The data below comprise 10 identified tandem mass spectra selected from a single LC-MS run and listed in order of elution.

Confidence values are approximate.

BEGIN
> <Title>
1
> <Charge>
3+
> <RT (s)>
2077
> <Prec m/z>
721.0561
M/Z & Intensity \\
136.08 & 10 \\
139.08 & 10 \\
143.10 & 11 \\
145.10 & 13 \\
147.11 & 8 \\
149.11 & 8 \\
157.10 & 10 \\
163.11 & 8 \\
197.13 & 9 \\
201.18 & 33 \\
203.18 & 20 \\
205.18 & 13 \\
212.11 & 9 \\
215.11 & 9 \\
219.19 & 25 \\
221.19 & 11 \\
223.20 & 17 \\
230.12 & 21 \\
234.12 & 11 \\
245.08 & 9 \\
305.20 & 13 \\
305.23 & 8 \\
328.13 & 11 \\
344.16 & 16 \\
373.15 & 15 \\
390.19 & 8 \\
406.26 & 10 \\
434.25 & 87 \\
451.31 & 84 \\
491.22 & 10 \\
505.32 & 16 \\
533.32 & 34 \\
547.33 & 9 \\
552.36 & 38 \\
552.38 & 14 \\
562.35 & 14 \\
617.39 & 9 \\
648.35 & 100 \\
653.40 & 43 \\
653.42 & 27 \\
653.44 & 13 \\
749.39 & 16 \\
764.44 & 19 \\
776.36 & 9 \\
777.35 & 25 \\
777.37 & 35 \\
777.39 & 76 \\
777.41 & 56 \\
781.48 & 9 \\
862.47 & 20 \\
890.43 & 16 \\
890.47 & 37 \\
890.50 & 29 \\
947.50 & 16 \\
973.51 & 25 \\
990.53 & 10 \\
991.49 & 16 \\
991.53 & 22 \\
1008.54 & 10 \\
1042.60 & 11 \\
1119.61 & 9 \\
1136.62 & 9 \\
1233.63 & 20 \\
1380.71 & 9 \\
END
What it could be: {"[iTRAQ8plex]-EVDELTQNFQTTK[iTRAQ8plex]": "almost certain"}
Peak assignments:
245.08 DE internal
344.16 TQN internal
406.26 a1
434.25 b1
451.31 y1
491.22 TQNF internal
505.32 a2
533.32 b2
552.36 y2
648.35 b3
653.42 y3
749.39 a4
764.44 y4-NH3
777.39 b4
781.48 y4
890.47 b5
973.51 b6-H2O
991.53 b6
1042.60 y6
1233.63 b8
1380.71 b9

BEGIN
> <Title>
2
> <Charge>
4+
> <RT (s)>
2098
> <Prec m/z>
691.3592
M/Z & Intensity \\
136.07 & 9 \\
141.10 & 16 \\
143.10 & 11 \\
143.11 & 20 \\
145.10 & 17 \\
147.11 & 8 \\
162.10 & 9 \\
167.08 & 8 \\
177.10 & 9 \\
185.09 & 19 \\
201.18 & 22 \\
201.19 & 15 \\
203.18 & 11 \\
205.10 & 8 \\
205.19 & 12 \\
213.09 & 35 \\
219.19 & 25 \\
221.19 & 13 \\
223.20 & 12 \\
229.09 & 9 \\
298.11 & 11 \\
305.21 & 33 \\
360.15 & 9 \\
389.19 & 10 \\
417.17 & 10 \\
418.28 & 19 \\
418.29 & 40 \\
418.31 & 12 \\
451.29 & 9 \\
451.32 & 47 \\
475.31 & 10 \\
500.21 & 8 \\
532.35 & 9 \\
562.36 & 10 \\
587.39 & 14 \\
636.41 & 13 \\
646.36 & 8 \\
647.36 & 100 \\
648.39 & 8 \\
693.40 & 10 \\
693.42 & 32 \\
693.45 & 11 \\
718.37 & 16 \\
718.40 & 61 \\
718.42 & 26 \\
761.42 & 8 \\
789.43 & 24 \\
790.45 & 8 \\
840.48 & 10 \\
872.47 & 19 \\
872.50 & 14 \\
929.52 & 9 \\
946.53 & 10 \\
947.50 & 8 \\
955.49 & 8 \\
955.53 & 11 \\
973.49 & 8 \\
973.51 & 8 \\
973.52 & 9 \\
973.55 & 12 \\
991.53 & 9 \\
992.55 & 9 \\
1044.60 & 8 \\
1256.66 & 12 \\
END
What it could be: {"[iTRAQ8plex]-IGGDAATTVNNSTPDFGFGGQK[iTRAQ8plex]": "almost certain"}
Peak assignments:
305.21 tag ion
360.15 PDF internal
417.17 NNST internal
418.29 b1
451.32 y1
532.35 b3
562.36 y2-NH3
636.41 y3
647.36 b4
693.42 y4
718.40 b5
789.43 b6
840.48 y5
872.47 b7-H2O
973.52 b8-H2O
991.53 b8
1256.66 y9

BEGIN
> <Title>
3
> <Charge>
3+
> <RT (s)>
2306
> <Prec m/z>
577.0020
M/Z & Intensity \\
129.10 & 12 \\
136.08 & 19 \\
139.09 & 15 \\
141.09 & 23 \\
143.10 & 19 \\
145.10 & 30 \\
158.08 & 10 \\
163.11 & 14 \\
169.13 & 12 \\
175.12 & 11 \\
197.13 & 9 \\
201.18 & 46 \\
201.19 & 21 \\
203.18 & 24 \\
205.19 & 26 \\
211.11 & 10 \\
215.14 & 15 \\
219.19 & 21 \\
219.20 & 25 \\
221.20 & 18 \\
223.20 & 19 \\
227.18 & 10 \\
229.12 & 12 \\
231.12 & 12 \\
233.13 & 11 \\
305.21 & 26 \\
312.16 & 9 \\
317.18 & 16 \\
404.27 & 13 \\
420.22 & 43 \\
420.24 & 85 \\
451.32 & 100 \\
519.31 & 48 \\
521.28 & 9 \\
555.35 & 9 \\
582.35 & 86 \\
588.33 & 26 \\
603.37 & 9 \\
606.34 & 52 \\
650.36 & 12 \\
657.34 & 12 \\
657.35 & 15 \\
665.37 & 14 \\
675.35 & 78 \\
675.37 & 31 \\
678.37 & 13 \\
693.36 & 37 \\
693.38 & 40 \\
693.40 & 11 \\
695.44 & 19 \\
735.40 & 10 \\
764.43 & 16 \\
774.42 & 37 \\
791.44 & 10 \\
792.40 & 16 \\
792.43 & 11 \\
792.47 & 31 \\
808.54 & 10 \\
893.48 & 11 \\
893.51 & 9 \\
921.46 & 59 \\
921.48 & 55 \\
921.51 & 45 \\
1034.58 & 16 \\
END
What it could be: {"[iTRAQ8plex]-DVSSVELLMK[iTRAQ8plex]": "almost certain"}
Peak assignments:
227.18 LL internal
420.24 b1
451.32 y1
519.31 b2
582.35 y2
588.33 b3-H2O
606.34 b3
675.35 b4-H2O
693.38 b4
695.44 y3
774.42 b5-H2O
792.43 b5
808.54 y4
921.48 b6
1034.58 b7

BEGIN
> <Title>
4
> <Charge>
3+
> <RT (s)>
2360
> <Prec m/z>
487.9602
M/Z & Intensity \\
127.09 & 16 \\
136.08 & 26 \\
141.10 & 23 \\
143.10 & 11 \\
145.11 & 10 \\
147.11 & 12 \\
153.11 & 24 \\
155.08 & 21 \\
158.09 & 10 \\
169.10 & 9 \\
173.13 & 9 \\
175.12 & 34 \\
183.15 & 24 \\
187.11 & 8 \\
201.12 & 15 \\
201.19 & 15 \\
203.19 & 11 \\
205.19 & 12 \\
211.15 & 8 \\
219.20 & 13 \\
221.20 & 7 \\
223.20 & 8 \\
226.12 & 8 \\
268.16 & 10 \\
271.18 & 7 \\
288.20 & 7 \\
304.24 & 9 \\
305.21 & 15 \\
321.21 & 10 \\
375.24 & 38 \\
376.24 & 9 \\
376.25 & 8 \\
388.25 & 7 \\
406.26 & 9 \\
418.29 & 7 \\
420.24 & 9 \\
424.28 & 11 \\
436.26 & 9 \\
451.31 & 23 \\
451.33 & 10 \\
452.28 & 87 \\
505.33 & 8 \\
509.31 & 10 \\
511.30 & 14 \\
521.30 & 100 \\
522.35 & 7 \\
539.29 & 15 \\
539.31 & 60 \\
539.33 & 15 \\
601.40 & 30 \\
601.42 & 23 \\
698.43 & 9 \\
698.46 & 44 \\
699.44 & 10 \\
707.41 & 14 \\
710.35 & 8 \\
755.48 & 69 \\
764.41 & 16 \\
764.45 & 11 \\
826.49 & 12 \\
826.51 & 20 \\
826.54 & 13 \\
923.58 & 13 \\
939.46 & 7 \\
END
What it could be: {"[iTRAQ8plex]-FSPAGPILSIR": "almost certain"}
Peak assignments:
127.09 GP-CO internal
155.08 GP internal
158.09 y1-NH3
175.12 y1
183.15 PI-CO internal
201.12 LS internal
211.15 PI internal
226.12 PAG internal
271.18 y2-NH3
288.20 y2
375.24 y3
424.28 a1
436.26 PAGPI internal
452.28 b1
521.30 b2-H2O
539.31 b2
601.40 y5
698.46 y6
707.41 b4
755.48 y7
826.51 y8
923.58 y9

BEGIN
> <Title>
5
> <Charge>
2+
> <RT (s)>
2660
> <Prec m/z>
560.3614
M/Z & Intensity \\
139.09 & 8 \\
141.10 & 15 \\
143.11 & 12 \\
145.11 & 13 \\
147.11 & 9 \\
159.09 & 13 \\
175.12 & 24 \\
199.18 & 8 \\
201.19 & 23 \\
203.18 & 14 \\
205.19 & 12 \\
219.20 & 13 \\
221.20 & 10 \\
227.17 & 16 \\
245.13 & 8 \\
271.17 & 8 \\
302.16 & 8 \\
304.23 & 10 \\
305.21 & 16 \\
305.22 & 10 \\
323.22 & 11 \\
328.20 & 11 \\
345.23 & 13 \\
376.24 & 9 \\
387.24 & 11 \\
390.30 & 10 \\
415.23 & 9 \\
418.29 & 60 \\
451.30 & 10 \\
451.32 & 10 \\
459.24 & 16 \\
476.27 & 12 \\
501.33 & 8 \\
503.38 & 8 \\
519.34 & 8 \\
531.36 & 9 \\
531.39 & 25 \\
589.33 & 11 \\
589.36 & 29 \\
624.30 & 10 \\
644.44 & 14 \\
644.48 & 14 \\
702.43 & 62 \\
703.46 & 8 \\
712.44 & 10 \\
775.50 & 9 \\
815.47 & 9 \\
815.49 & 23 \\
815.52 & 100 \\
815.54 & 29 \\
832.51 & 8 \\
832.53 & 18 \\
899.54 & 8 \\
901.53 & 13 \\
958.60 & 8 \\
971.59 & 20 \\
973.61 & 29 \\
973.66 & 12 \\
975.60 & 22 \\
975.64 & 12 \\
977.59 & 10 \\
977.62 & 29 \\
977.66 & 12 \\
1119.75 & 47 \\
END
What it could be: {"[iTRAQ8plex]-ILLMGLR": "almost certain"}
Peak assignments:
175.12 y1
328.20 y3-NH3
345.23 y3
390.30 a1
418.29 b1
459.24 y4-NH3
476.27 y4
503.38 a2
531.39 b2
589.36 y5
644.48 b3
702.43 y6
775.50 b4
832.53 b5

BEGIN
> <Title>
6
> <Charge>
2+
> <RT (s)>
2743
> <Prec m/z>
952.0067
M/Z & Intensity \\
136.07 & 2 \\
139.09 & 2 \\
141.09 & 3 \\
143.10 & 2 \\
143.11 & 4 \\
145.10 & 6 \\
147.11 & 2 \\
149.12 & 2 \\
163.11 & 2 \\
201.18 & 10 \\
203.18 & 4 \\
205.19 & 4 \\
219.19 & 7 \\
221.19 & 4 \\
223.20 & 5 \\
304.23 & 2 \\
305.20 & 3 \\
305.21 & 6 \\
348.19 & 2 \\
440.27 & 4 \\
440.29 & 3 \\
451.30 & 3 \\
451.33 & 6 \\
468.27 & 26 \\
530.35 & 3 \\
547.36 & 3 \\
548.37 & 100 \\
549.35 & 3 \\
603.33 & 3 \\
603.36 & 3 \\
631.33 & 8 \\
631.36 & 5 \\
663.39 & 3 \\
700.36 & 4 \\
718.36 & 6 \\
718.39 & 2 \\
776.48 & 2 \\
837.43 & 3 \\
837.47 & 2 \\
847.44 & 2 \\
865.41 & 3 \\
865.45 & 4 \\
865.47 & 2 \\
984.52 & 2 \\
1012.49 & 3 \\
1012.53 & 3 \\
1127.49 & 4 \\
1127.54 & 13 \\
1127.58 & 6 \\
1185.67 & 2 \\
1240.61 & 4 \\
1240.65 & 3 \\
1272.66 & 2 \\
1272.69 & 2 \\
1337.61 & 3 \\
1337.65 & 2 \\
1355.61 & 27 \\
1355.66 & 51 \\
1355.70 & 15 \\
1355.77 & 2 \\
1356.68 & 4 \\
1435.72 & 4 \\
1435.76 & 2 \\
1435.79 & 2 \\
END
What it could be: {"[iTRAQ8plex]-YYSFFDLDPK[iTRAQ8plex]": "almost certain"}
Peak assignments:
136.07 immonium Y
305.21 tag ion
440.27 a1
451.33 y1
468.27 b1
548.37 y2
631.33 b2
663.39 y3
700.36 b3-H2O
718.36 b3
776.48 y4
847.44 b4-H2O
865.45 b4
1127.54 b6
1240.61 b7
1272.69 y8
1337.65 b8-H2O
1355.66 b8
1435.76 y9

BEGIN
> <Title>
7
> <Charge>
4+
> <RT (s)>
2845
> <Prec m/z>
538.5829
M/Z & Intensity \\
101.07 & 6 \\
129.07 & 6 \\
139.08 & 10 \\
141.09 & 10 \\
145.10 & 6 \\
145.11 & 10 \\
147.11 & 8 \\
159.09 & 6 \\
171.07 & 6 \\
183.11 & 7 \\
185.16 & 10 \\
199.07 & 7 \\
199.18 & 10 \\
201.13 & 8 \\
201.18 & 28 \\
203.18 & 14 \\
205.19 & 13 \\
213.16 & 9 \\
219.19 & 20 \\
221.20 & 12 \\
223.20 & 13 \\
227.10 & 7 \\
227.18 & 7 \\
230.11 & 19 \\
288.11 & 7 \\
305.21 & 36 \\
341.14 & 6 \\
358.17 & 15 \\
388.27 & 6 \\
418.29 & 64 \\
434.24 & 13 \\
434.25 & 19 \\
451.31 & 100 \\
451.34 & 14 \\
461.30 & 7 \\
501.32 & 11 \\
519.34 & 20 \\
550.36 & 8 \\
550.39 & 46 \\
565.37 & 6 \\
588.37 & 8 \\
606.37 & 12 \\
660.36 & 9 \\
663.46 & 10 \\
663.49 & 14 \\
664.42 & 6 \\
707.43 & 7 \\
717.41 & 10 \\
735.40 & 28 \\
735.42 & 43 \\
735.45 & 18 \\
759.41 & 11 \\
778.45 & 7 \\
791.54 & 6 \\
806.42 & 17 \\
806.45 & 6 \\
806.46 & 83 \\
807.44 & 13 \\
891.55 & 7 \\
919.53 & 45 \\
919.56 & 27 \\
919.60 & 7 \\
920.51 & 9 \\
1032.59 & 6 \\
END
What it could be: {"[iTRAQ8plex]-ITSEALLVTQQLVK[iTRAQ8plex]": "almost certain"}
Peak assignments:
101.07 immonium Q
185.16 LV-CO internal
213.16 LV internal
227.18 LL internal
230.11 TQ internal
305.21 tag ion
358.17 TQQ internal
418.29 b1
451.31 y1
519.34 b2
550.39 y2
588.37 b3-H2O
606.37 b3
663.46 y3
664.42 y9-H2O++
717.41 b4-H2O
735.42 b4
778.45 a5
791.54 y4
806.46 b5
891.55 a6
919.53 b6
919.60 y5

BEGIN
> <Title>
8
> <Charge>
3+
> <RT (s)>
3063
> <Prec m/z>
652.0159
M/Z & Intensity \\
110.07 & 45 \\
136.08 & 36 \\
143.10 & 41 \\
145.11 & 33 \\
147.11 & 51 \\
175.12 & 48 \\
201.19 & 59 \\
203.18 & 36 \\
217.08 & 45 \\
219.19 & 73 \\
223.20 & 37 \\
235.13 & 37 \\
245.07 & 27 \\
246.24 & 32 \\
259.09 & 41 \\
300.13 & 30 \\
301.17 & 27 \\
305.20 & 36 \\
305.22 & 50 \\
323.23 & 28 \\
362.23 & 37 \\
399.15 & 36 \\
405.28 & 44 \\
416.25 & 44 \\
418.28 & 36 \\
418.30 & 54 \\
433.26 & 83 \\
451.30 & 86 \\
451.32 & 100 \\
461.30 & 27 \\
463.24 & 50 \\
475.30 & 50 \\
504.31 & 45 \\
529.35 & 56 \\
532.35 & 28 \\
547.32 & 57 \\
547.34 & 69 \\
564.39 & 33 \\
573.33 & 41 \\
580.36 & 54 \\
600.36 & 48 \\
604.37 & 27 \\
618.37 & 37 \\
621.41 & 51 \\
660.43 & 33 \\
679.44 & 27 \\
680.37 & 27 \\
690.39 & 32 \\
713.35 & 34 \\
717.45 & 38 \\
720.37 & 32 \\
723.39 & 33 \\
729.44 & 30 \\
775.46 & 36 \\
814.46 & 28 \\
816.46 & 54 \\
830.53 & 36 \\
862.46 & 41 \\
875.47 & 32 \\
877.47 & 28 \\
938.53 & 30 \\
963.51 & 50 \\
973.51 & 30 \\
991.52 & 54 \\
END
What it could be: {"[iTRAQ8plex]-LEISDEFSEAIGALR": "almost certain"}
Peak assignments:
305.22 tag ion
418.30 b1
529.35 y5
547.34 b2
660.43 b3
729.44 y7
816.46 y8
963.51 y9
973.51 b6-H2O
991.52 b6

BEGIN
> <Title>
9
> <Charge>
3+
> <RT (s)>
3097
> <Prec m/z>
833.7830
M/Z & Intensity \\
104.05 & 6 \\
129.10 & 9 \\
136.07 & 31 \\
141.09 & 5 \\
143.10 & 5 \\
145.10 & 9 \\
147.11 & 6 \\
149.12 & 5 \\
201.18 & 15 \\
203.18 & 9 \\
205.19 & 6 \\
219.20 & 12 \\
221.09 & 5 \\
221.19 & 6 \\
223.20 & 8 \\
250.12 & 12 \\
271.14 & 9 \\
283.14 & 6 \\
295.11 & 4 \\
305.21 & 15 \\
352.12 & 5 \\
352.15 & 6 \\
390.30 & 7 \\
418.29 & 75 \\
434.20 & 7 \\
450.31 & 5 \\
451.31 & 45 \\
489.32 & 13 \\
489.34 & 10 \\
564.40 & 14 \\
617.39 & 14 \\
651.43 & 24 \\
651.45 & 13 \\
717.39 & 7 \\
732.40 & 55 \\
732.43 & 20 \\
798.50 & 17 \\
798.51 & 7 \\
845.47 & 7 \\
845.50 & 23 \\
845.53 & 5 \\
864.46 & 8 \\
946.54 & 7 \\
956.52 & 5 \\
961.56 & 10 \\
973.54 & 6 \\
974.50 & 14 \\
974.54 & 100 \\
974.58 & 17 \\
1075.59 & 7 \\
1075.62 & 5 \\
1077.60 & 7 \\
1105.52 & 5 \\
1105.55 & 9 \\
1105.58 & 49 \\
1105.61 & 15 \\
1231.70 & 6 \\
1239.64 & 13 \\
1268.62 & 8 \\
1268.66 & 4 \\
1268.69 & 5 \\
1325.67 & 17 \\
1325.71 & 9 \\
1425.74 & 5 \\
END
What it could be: {"[iTRAQ8plex]-IAQDLEMYGVNYFSIK[iTRAQ8plex]": "almost certain"}
Peak assignments:
104.05 immonium M
136.07 immonium Y
221.09 YG internal
305.21 tag ion
390.30 a1
418.29 b1
434.20 YGVN internal
451.31 y1
564.40 y2
617.39 b3
651.43 y3
798.50 y4
845.50 b5
956.52 b6-H2O
961.56 y5
974.54 b6
1105.58 b7
1231.70 y8
1268.66 b8
1325.67 b9

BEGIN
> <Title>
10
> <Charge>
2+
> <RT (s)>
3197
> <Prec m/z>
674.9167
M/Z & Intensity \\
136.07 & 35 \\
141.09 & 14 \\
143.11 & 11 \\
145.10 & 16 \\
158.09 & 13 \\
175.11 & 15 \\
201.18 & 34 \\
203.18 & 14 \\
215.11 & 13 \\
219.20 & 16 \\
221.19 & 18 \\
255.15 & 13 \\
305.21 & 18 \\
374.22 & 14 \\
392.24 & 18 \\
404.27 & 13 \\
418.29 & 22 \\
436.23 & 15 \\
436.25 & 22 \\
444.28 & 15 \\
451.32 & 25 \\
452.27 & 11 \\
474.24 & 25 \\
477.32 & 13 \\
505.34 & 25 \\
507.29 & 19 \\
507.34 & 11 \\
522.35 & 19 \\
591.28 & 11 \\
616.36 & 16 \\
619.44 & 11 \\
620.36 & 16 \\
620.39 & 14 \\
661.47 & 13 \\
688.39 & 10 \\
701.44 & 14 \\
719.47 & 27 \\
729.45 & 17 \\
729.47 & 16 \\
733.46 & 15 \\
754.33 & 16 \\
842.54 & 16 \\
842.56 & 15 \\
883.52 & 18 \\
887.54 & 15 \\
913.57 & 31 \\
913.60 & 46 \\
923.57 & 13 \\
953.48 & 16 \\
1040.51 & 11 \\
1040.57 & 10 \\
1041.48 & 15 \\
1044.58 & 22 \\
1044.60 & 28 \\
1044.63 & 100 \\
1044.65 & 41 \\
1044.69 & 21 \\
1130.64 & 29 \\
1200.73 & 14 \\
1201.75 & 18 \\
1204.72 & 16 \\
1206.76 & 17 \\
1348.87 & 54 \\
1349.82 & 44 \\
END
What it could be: {"[iTRAQ8plex]-MALLATVLGR": "highly likely"}
Peak assignments:
215.11 y2-NH3
305.21 tag ion
436.25 b1
444.28 y4
507.29 b2
729.47 y7
733.46 b4
842.54 y8
887.54 b6-H2O
913.57 y9

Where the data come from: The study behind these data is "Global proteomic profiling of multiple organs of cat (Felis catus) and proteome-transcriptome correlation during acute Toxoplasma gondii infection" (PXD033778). organism=Felis catus. Proteins were digested with trypsin. Spectra from TripleTOF 5600.